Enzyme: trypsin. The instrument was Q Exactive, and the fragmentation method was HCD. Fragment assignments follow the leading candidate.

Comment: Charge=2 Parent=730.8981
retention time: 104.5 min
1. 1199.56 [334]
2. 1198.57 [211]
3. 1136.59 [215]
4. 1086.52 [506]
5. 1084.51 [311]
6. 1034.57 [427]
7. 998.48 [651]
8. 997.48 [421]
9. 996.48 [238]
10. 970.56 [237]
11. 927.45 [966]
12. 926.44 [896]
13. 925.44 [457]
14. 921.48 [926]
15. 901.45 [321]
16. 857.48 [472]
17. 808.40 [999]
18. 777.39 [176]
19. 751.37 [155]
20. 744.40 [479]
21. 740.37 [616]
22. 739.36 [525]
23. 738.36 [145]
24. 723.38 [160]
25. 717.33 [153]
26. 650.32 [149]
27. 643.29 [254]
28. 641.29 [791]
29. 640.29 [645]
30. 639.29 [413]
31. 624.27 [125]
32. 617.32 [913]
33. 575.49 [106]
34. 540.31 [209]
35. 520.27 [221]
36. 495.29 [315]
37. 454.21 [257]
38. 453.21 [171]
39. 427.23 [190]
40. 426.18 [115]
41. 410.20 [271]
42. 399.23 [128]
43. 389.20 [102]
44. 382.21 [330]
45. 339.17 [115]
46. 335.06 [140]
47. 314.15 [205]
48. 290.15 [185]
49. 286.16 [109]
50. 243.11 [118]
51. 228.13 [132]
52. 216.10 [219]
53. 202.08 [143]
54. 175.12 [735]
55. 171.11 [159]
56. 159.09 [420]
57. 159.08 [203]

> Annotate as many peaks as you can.
b2 = 171.11; y1 = 175.12; int GAN = 243.11; int GANA = 314.15; b4-NH3 = 339.17; y4-NH3 = 399.23; b5-NH3 = 410.20; b5 = 427.23; b6 = 540.31; y6 = 650.32; y8-CH4SO = 744.40; y7 = 751.37; y8 = 808.40; y9-CH4SO = 857.48; y9 = 921.48; y10-CH4SO = 970.56; y10 = 1034.57

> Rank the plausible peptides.
1. LGANAILGTSM(+15.99)AVAR (0.99)

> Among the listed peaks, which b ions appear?
b2, b5 and b6.